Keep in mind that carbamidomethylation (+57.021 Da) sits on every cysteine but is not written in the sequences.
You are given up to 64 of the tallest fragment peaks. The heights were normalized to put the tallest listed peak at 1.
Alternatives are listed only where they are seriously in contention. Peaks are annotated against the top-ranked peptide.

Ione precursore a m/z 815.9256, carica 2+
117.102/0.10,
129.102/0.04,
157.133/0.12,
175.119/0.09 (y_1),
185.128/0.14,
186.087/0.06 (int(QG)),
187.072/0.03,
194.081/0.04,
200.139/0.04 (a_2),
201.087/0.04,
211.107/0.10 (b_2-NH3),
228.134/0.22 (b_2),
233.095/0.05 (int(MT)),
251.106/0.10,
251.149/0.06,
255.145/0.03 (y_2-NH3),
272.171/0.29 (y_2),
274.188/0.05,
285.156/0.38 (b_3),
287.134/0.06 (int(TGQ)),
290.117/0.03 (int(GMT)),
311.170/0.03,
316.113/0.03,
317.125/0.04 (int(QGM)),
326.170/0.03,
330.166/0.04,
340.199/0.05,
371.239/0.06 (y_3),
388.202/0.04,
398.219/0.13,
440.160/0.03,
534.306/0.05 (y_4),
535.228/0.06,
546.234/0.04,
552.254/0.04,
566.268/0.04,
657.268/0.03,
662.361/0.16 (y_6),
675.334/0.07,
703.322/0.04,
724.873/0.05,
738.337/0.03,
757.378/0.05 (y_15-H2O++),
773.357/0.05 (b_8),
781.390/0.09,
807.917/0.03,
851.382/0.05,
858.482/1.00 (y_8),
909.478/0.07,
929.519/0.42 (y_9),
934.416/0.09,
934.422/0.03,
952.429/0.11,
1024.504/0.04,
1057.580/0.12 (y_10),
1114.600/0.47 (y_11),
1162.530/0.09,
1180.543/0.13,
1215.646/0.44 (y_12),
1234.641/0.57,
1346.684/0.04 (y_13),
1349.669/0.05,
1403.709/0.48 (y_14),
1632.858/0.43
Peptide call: VQGMTGQAPVGAYVPR, probability 99%
Mods: none; Backbone bonds with an ion: 12 of 15; Neutral mass: 1629.837 Da; Residues whose order the peaks leave open: V1-Q2, P9-V10, G11-A12

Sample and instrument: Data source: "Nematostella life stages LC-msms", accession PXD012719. Sampled organism(s): Nematostella vectensis. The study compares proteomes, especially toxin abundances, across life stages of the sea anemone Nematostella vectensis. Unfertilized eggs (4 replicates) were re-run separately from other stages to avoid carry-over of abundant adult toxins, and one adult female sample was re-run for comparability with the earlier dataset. Digestion: trypsin. Instrument: Q Exactive. Processing: isotope clusters collapsed and converted to charge 1; other peaks left as measured.